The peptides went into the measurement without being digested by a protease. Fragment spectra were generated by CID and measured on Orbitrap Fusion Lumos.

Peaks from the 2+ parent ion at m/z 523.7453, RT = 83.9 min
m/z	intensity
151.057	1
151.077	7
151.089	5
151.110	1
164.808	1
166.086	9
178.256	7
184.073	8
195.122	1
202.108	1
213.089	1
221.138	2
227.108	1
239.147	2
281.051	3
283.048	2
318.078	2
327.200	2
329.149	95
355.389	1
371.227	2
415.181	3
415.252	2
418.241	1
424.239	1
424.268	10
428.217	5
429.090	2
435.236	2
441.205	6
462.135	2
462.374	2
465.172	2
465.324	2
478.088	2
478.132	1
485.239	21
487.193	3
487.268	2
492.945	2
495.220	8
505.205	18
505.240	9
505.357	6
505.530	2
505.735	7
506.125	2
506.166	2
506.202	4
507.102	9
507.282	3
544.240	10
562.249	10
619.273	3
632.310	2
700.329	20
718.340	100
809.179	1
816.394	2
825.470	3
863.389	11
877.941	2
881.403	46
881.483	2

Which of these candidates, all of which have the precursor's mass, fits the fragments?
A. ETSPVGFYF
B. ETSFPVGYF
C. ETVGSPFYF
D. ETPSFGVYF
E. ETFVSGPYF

ETPSFGVYF, choice D. Matched fragment ions of the b and y series: 7 for A, 7 for B, 5 for C, 11 for D and 5 for E.

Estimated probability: 0.99
Ion assignments: 166.09 = y(1), 329.15 = y(2), 428.22 = y(3), 485.24 = y(4), 632.31 = y(5), 816.39 = y(7), 415.18 = b(4), 562.25 = b(5), 619.27 = b(6), 718.34 = b(7), 881.40 = b(8), 213.09 = b(2)-H2O, 544.24 = b(5)-H2O, 700.33 = b(7)-H2O, 863.39 = b(8)-H2O